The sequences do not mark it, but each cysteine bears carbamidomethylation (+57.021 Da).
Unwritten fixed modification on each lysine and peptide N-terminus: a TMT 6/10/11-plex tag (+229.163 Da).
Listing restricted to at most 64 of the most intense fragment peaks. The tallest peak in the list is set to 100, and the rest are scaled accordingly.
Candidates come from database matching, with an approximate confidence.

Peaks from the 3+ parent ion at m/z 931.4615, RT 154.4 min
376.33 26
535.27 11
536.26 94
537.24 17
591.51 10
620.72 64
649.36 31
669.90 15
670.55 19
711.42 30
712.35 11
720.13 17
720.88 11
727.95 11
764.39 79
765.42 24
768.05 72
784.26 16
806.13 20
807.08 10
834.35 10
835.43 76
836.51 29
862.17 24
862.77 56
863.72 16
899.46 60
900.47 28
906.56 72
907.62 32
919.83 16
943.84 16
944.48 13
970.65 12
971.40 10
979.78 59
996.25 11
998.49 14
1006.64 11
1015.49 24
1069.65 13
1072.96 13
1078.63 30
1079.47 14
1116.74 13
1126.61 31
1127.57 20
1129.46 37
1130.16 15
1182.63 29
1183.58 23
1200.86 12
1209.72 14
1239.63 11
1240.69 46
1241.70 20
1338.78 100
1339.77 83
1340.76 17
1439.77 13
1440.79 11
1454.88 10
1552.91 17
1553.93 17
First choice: EFDYDPWGVTLNGYAADLCK (confidence 0.99)
PTMs: only the fixed ones
Formula: C122[13C]8H188N26[15N]2O38S
Monoisotopic mass: 2791.3569 Da
Error: +2.1 ppm
Cleavages seen: 14 of 19
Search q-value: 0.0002
From protein: CBL-interacting protein kinase 23 (PAPYR_619, A0ABQ8UU28)
Location: 400-419
Organism: Paratrimastix pyriformis
Precursor neutral mass: 2791.363 Da
Order taken from the database: E1-D5, P6-W7
Annotation: 376.33 [y1], 536.26 [y2], 537.24 [y2 M+1], 649.36 [y3], 711.42 [b10-H2O^2], 727.95 [y11^2], 764.39 [y4], 765.42 [y4 M+1], 768.05 [b11-H2O^2], 806.13 [y13^2], 835.43 [y5], 836.51 [y5 M+1], 862.77 [b13^2], 899.46 [b5], 900.47 [b5 M+1], 906.56 [y6], 907.62 [y6 M+1], 943.84 [b14^2], 970.65 [b15-H2O^2], 979.78 [b15^2], 1069.65 [y7], 1126.61 [y8], 1127.57 [y8 M+1], 1129.46 [b18^2], 1182.63 [b7], 1183.58 [b7 M+1], 1239.63 [b8], 1240.69 [y9], 1241.70 [y9 M+1], 1338.78 [b9], 1339.77 [b9 M+1], 1439.77 [b10], 1440.79 [b10 M+1], 1454.88 [y11], 1552.91 [b11]

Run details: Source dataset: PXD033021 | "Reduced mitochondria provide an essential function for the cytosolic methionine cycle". Species of origin: Paratrimastix pyriformis. The protease here was trypsin. Tandem mass spectra were obtained on Orbitrap Fusion by means of CID fragmentation. The fragment scans are low resolution (about ±0.5 m/z).